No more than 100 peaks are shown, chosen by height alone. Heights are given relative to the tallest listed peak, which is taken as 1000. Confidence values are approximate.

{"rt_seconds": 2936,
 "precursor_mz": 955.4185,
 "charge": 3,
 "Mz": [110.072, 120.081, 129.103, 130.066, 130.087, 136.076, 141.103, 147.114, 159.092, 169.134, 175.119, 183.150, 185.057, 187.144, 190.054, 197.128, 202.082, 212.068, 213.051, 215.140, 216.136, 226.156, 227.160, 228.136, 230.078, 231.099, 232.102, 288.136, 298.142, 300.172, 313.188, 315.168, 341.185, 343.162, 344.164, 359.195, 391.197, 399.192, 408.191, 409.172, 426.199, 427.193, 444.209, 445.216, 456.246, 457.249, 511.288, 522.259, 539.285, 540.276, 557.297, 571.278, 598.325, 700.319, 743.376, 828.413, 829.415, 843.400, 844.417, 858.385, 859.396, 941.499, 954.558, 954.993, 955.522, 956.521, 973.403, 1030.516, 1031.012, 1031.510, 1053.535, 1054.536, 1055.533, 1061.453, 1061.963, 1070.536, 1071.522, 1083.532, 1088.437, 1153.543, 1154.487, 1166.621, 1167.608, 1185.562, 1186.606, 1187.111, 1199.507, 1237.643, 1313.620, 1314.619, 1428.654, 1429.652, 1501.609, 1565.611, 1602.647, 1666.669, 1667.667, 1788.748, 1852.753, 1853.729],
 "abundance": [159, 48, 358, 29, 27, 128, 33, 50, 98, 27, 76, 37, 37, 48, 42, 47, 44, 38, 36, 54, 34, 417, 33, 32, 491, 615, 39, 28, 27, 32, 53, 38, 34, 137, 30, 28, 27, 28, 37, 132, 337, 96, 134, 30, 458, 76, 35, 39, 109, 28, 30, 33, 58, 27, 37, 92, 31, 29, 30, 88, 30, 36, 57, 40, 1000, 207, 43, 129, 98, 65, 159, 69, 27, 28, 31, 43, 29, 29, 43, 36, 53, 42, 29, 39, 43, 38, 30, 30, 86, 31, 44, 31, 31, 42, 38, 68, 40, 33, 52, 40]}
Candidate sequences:
- DNLTLWTSDM(ox)QDDGADEIKEDPKPD	secure, 99%
Chemical formula: C119H182N30O50S
Monoisotopic mass: 2863.2342 Da
Share of listed intensity explained: 49%
Bond coverage: 17 of 24
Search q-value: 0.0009
Order taken from the database: D1-N2, S8-D12, G14-A15, P24-D25
Peak labels:
159.092 imm W
187.144 internal LT-28
197.128 internal LT-18
202.082 a2
212.068 b2-18
213.051 b2-17
215.140 internal LT
226.156 internal PK
227.160 internal PK M+1
228.136 internal NL
230.078 b2
231.099 y2
232.102 y2 M+1
288.136 internal WT
300.172 internal LW
315.168 a3
341.185 y3-18
343.162 b3
344.164 b3 M+1
359.195 y3
426.199 b4-18
444.209 b4
445.216 b4 M+1
456.246 y4
457.249 y4 M+1
539.285 b5-18
540.276 b5-17
557.297 b5
571.278 y5
700.319 y6
743.376 b6
828.413 y7
829.415 y7 M+1
844.417 b7
941.499 y8
1061.453 y19^2
1061.963 y19^2 M+1
1070.536 y9
1154.487 y20^2
1185.562 y10
1313.620 y12
1314.619 y12 M+1
1428.654 y13
1429.652 y13 M+1

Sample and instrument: Cleaved with trypsin. For these spectra the fragmentation method was HCD.